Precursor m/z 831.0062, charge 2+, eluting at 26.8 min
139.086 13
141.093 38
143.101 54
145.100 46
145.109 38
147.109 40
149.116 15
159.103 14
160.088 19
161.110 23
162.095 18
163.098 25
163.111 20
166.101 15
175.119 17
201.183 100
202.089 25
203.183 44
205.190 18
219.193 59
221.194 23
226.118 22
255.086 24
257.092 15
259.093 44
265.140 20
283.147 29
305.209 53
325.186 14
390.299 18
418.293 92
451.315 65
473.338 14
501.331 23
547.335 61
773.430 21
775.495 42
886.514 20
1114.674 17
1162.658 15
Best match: (+304.21)-IEPELPQVK(+304.21), high
Chemical formula: C62[13C]14H129N17[15N]2O21
Mass error: -2.5 ppm
Bond coverage: 5 of 8
Source protein: Uncharacterized protein (MAE_23890, B0JH59)
Residues the ladder does not order: P3-E4, P6-V8
Peak assignments: 305.209: intact tag | 325.186: int(PQV) | 390.299: a1 | 418.293: b1 | 451.315: y1 | 547.335: b2 | 773.430: b4 | 775.495: y4 | 886.514: b5 | 1114.674: y7

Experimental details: The origin of the sample is Microcystis aeruginosa. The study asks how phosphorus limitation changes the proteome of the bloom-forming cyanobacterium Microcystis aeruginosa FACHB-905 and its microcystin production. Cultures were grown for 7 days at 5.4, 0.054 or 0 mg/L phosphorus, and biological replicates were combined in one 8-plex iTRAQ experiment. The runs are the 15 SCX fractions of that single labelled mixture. Sample details: strain: FACHB-905; material: cells; medium: BG-11 with varied phosphorus; time: 7 days; mixed conditions: phosphorus 5.4 mg/L (2 replicates), 0.054 mg/L (3 replicates), 0 mg/L (3 replicates); fraction: SCX fraction 5. Digestion protease: trypsin. For these measurements the instrument was Q Exactive HF and fragmentation was done by HCD.